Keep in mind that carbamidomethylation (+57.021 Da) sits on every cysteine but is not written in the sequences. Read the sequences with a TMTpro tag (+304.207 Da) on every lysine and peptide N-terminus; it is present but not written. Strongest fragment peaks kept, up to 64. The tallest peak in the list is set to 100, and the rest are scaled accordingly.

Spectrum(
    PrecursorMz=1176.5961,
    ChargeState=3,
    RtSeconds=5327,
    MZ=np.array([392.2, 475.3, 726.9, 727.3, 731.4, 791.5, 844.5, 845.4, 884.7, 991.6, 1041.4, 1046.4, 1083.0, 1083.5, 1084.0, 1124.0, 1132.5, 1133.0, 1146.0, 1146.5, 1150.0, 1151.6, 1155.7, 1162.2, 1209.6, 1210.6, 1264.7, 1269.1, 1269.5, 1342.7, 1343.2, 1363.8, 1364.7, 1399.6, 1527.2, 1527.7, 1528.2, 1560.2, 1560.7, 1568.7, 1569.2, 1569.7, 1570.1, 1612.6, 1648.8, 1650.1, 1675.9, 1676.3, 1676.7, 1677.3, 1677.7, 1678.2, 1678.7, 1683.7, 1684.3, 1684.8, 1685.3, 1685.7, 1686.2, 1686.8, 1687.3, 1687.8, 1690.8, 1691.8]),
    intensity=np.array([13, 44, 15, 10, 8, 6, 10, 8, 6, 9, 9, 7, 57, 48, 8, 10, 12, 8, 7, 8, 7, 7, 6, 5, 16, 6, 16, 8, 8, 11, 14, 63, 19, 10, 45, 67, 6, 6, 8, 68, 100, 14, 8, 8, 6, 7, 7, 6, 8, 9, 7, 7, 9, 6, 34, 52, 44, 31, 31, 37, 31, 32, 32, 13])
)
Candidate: SPGGQLFCLVPWNGEESRPAPVTGPDGATAR [99%]
Formula: C148[13C]7H240N42[15N]2O48S; Calculated mass: 3526.7588 Da; Mass error: +2.2 ppm; Backbone bonds with an ion: 15 of 30; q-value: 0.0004; Source protein: Glyoxalase PtlL in pentalenolactone biosynthesis (KY5_7427, A0A291QLX5); Residues: 100-130; Protein's organism: Streptomyces formicae; Precursor neutral mass: 3526.766 Da; Stretches of unproven order: P2-Q5, P11-N13, G14-E15, S17-R18, P19-A20, P21-V22, T23-D26, G27-A30
Explained peaks: 392.2 [b1]; 475.3 [y5]; 726.9 [y15 2+]; 731.4 [b5]; 791.5 [y16 2+]; 844.5 [b6]; 845.4 [y9]; 884.7 [y18 2+]; 991.6 [b7]; 1041.4 [y11]; 1046.4 [y30 3+]; 1083.0 [y21 2+]; 1124.0 [y22-NH3 2+ or y22-H2O 2+]; 1132.5 [y22 2+]; 1151.6 [b8]; 1209.6 [y13]; 1210.6 [y13 isotope]; 1264.7 [b9]; 1269.1 [y24 2+]; 1363.8 [b10]; 1364.7 [b10 isotope]; 1399.6 [y26 2+]; 1527.7 [b26 2+]; 1569.2 [y30 2+]; 1677.3 [b30 2+]

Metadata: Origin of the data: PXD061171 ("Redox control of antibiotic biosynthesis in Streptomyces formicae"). Source species: Streptomyces formicae. The proteins had been digested by trypsin. Data were collected with CID fragmentation on Orbitrap Eclipse. Fragment tolerance: 0.5 m/z.